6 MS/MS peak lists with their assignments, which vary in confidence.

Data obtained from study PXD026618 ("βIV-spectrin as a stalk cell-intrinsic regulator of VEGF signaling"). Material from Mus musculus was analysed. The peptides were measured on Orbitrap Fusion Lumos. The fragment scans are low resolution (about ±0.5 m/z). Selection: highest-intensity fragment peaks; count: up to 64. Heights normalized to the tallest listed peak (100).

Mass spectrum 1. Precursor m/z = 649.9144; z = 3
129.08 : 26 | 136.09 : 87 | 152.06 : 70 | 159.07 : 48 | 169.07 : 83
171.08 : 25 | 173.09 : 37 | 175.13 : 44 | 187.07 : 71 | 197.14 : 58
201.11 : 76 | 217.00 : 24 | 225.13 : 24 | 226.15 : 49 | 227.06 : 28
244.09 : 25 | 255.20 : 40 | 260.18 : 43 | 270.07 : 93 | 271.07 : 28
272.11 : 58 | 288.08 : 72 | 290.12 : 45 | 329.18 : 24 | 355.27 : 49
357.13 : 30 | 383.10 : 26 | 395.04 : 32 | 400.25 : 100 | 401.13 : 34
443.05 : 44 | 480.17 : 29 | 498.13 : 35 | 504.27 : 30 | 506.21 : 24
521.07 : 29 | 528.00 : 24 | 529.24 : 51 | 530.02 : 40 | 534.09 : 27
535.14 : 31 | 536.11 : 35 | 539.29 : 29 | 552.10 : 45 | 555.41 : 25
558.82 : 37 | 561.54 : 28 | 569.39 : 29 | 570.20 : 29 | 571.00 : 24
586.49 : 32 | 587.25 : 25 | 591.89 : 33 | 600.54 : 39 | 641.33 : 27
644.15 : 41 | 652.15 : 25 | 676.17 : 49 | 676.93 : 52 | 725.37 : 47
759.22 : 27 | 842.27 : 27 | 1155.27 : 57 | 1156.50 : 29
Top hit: DATIPVES[Phospho]DT[Phospho]DDEGAPR, 0.99
Peak annotations:
129.08 : 26 unknown | 136.09 : 87 unknown | 152.06 : 70 unknown | 159.07 : 48 a2+ | 169.07 : 83 b2-H2O+
171.08 : 25 unknown | 173.09 : 37 unknown | 175.13 : 44 y1+ | 187.07 : 71 b2+ | 197.14 : 58 unknown
201.11 : 76 unknown | 217.00 : 24 unknown | 225.13 : 24 unknown | 226.15 : 49 unknown | 227.06 : 28 unknown
244.09 : 25 unknown | 255.20 : 40 unknown | 260.18 : 43 a3+ | 270.07 : 93 b3-H2O+ | 271.07 : 28 unknown
272.11 : 58 y2+ | 288.08 : 72 b3+ | 290.12 : 45 unknown | 329.18 : 24 unknown | 355.27 : 49 unknown
357.13 : 30 unknown | 383.10 : 26 b4-H2O+ or y4-NH3+ | 395.04 : 32 unknown | 400.25 : 100 y4+ | 401.13 : 34 unknown
443.05 : 44 unknown | 480.17 : 29 b5-H2O+ | 498.13 : 35 b5+ | 504.27 : 30 unknown | 506.21 : 24 unknown
521.07 : 29 unknown | 528.00 : 24 y9++ | 529.24 : 51 y5+ | 530.02 : 40 unknown | 534.09 : 27 unknown
535.14 : 31 unknown | 536.11 : 35 unknown | 539.29 : 29 unknown | 552.10 : 45 unknown | 555.41 : 25 unknown
558.82 : 37 unknown | 561.54 : 28 unknown | 569.39 : 29 unknown | 570.20 : 29 unknown | 571.00 : 24 unknown
586.49 : 32 unknown | 587.25 : 25 unknown | 591.89 : 33 unknown | 600.54 : 39 unknown | 641.33 : 27 unknown
644.15 : 41 unknown | 652.15 : 25 unknown | 676.17 : 49 y11++ | 676.93 : 52 unknown | 725.37 : 47 unknown
759.22 : 27 y7+ | 842.27 : 27 y8-H3PO4+ | 1155.27 : 57 unknown | 1156.50 : 29 unknown

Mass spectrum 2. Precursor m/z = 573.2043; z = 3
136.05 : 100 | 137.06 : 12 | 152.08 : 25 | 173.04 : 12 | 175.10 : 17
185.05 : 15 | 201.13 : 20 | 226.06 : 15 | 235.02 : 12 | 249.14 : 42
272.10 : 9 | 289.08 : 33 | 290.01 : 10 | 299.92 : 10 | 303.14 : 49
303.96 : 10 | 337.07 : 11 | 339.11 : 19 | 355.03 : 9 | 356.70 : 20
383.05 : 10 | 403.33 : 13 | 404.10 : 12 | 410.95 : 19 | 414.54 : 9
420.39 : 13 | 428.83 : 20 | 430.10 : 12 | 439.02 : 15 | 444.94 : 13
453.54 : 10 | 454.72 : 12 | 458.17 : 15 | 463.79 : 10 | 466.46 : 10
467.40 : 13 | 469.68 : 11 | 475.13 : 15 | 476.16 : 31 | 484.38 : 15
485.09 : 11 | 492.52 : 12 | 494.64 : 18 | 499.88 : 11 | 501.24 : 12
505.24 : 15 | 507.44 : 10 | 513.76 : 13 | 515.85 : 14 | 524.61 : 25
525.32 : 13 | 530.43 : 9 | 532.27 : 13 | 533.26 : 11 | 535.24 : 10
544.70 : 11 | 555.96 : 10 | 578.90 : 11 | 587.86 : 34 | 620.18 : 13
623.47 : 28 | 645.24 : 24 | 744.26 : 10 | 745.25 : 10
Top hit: LY[Phospho]ADSDS[Phospho]GEDSDKR, 0.65; or LYADS[Phospho]DS[Phospho]GEDSDKR, 0.25; or LY[Phospho]ADS[Phospho]DSGEDSDKR, 0.05
Same sequence; the site is what is uncertain.
Peak annotations under the best match:
136.05 : 100 unknown | 137.06 : 12 unknown | 152.08 : 25 unknown | 173.04 : 12 unknown | 175.10 : 17 y1+
185.05 : 15 unknown | 201.13 : 20 unknown | 226.06 : 15 unknown | 235.02 : 12 unknown | 249.14 : 42 unknown
272.10 : 9 unknown | 289.08 : 33 unknown | 290.01 : 10 unknown | 299.92 : 10 unknown | 303.14 : 49 y2+
303.96 : 10 unknown | 337.07 : 11 unknown | 339.11 : 19 b2-H2O+ | 355.03 : 9 unknown | 356.70 : 20 unknown
383.05 : 10 unknown | 403.33 : 13 unknown | 404.10 : 12 unknown | 410.95 : 19 unknown | 414.54 : 9 unknown
420.39 : 13 unknown | 428.83 : 20 unknown | 430.10 : 12 unknown | 439.02 : 15 unknown | 444.94 : 13 unknown
453.54 : 10 unknown | 454.72 : 12 unknown | 458.17 : 15 unknown | 463.79 : 10 unknown | 466.46 : 10 unknown
467.40 : 13 unknown | 469.68 : 11 unknown | 475.13 : 15 unknown | 476.16 : 31 b8-H2O++ | 484.38 : 15 unknown
485.09 : 11 b8++ | 492.52 : 12 unknown | 494.64 : 18 unknown | 499.88 : 11 unknown | 501.24 : 12 unknown
505.24 : 15 y4+ | 507.44 : 10 unknown | 513.76 : 13 unknown | 515.85 : 14 unknown | 524.61 : 25 unknown
525.32 : 13 unknown | 530.43 : 9 unknown | 532.27 : 13 unknown | 533.26 : 11 unknown | 535.24 : 10 unknown
544.70 : 11 y9++ | 555.96 : 10 unknown | 578.90 : 11 unknown | 587.86 : 34 y10++ | 620.18 : 13 y5+
623.47 : 28 unknown | 645.24 : 24 unknown | 744.26 : 10 unknown | 745.25 : 10 b6+

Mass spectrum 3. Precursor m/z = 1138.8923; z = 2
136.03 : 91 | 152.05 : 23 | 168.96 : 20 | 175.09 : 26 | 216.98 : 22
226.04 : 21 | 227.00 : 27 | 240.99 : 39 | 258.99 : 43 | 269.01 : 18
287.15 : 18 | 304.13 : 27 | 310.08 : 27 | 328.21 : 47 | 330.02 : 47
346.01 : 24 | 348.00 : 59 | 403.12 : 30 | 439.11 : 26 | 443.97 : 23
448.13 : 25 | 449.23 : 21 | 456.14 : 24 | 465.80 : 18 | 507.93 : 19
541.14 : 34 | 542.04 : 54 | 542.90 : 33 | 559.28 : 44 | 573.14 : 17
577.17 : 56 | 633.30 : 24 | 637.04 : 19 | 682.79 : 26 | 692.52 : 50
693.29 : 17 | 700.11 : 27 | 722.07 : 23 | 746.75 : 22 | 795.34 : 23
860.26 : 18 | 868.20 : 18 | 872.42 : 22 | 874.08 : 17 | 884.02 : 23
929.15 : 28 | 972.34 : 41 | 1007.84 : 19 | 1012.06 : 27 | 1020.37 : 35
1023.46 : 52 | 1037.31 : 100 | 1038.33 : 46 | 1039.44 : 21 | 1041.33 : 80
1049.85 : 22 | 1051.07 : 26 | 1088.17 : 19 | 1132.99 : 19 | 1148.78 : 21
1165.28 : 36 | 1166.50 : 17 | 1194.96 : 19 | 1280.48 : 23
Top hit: ESEENET[Phospho]DKS[Phospho]EFDEGSER, 0.85; or ES[Phospho]EENETDKS[Phospho]EFDEGSER, 0.10
Same sequence; the site is what is uncertain.
Peak annotations under the best match:
136.03 : 91 unknown | 152.05 : 23 unknown | 168.96 : 20 unknown | 175.09 : 26 y1+ | 216.98 : 22 b2+
226.04 : 21 unknown | 227.00 : 27 unknown | 240.99 : 39 unknown | 258.99 : 43 unknown | 269.01 : 18 unknown
287.15 : 18 y2-NH3+ | 304.13 : 27 y2+ | 310.08 : 27 unknown | 328.21 : 47 b3-H2O+ | 330.02 : 47 unknown
346.01 : 24 b3+ | 348.00 : 59 unknown | 403.12 : 30 unknown | 439.11 : 26 unknown | 443.97 : 23 unknown
448.13 : 25 y4+ | 449.23 : 21 unknown | 456.14 : 24 unknown | 465.80 : 18 unknown | 507.93 : 19 unknown
541.14 : 34 unknown | 542.04 : 54 unknown | 542.90 : 33 unknown | 559.28 : 44 unknown | 573.14 : 17 unknown
577.17 : 56 y5+ | 633.30 : 24 unknown | 637.04 : 19 unknown | 682.79 : 26 unknown | 692.52 : 50 y6+
693.29 : 17 unknown | 700.11 : 27 b6-H2O+ | 722.07 : 23 unknown | 746.75 : 22 unknown | 795.34 : 23 unknown
860.26 : 18 unknown | 868.20 : 18 unknown | 872.42 : 22 unknown | 874.08 : 17 unknown | 884.02 : 23 unknown
929.15 : 28 unknown | 972.34 : 41 unknown | 1007.84 : 19 unknown | 1012.06 : 27 unknown | 1020.37 : 35 unknown
1023.46 : 52 unknown | 1037.31 : 100 y9-H3PO4+ | 1038.33 : 46 y9-H3PO4+ isotope | 1039.44 : 21 unknown | 1041.33 : 80 unknown
1049.85 : 22 unknown | 1051.07 : 26 unknown | 1088.17 : 19 unknown | 1132.99 : 19 unknown | 1148.78 : 21 unknown
1165.28 : 36 unknown | 1166.50 : 17 unknown | 1194.96 : 19 unknown | 1280.48 : 23 y11-H3PO4+

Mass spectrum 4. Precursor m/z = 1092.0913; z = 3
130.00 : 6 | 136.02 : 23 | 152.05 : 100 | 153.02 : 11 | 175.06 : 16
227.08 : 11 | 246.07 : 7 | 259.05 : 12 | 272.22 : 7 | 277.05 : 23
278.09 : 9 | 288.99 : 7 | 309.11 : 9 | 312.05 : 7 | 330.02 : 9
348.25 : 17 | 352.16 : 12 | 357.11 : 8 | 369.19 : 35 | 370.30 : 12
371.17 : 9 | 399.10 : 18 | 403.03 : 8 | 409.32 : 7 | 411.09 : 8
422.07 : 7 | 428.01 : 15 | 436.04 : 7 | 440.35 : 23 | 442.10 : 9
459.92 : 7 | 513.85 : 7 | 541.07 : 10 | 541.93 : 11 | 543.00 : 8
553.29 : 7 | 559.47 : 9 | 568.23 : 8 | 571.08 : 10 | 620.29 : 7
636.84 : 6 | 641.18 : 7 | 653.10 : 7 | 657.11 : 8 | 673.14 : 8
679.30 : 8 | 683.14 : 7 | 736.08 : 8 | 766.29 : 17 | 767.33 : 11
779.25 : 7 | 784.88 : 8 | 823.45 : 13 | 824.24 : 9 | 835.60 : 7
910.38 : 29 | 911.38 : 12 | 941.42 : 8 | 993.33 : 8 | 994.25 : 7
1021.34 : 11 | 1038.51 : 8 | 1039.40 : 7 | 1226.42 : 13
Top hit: not identified

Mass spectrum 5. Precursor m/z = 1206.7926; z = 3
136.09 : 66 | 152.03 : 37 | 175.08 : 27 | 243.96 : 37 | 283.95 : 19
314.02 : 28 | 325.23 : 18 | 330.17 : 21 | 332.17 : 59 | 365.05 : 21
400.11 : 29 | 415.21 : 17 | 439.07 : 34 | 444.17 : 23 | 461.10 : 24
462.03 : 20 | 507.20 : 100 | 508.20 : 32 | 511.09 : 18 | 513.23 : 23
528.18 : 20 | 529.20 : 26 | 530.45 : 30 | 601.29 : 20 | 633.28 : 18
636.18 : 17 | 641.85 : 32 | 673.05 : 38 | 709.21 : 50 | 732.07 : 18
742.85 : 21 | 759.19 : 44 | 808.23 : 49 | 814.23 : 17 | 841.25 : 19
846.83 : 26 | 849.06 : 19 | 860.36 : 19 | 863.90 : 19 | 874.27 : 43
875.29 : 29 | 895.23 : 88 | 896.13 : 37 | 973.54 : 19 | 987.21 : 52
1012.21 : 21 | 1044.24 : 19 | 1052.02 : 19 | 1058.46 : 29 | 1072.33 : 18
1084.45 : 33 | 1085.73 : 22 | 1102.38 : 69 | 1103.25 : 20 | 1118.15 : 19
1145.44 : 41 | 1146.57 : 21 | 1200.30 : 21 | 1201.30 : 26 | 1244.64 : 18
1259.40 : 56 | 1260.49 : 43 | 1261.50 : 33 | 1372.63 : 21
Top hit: none found

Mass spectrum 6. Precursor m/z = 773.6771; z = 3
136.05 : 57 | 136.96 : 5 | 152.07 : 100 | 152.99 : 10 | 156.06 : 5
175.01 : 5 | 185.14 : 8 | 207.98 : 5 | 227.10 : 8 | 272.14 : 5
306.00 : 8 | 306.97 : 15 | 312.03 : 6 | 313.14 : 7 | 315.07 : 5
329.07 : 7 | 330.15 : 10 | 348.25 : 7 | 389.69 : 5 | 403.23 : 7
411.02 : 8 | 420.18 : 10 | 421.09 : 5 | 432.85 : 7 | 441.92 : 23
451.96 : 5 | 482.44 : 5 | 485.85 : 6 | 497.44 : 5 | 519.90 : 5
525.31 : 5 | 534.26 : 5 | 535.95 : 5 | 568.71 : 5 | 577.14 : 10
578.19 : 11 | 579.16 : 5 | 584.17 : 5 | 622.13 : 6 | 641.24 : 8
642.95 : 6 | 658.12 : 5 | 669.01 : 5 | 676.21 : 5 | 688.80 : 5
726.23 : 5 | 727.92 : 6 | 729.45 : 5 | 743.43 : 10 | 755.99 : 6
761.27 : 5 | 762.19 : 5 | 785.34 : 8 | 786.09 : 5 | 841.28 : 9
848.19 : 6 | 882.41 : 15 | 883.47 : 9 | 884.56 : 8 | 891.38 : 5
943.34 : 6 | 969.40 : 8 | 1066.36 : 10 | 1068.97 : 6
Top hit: SRS[Phospho]PSPSPLPS[Phospho]PSPGSGPSAGPR, 0.30; or SRS[Phospho]PSPS[Phospho]PLPSPSPGSGPSAGPR, 0.20; or SRS[Phospho]PS[Phospho]PSPLPSPSPGSGPSAGPR, 0.15; or SRSPS[Phospho]PS[Phospho]PLPSPSPGSGPSAGPR, 0.05; or something unlisted, 0.30
Same sequence; the site is what is uncertain.
Peak annotations under the best match:
136.05 : 57 unknown | 136.96 : 5 unknown | 152.07 : 100 unknown | 152.99 : 10 unknown | 156.06 : 5 unknown
175.01 : 5 y1+ | 185.14 : 8 unknown | 207.98 : 5 unknown | 227.10 : 8 b2-NH3+ | 272.14 : 5 y2+
306.00 : 8 unknown | 306.97 : 15 unknown | 312.03 : 6 unknown | 313.14 : 7 b3-H3PO4+ | 315.07 : 5 unknown
329.07 : 7 y3+ | 330.15 : 10 unknown | 348.25 : 7 unknown | 389.69 : 5 b8-H3PO4++ | 403.23 : 7 unknown
411.02 : 8 b3+ | 420.18 : 10 unknown | 421.09 : 5 unknown | 432.85 : 7 unknown | 441.92 : 23 y10++
451.96 : 5 unknown | 482.44 : 5 unknown | 485.85 : 6 unknown | 497.44 : 5 unknown | 519.90 : 5 unknown
525.31 : 5 unknown | 534.26 : 5 unknown | 535.95 : 5 unknown | 568.71 : 5 unknown | 577.14 : 10 b5-H2O+
578.19 : 11 b11-H3PO4++ or b5-NH3+ | 579.16 : 5 unknown | 584.17 : 5 y6+ | 622.13 : 6 unknown | 641.24 : 8 y7+
642.95 : 6 unknown | 658.12 : 5 unknown | 669.01 : 5 unknown | 676.21 : 5 unknown | 688.80 : 5 unknown
726.23 : 5 unknown | 727.92 : 6 unknown | 729.45 : 5 unknown | 743.43 : 10 unknown | 755.99 : 6 unknown
761.27 : 5 b7-H2O+ | 762.19 : 5 unknown | 785.34 : 8 y9+ | 786.09 : 5 unknown | 841.28 : 9 unknown
848.19 : 6 unknown | 882.41 : 15 y10+ | 883.47 : 9 y10+ isotope | 884.56 : 8 unknown | 891.38 : 5 b9-H3PO4+
943.34 : 6 unknown | 969.40 : 8 y11+ | 1066.36 : 10 y12+ | 1068.97 : 6 unknown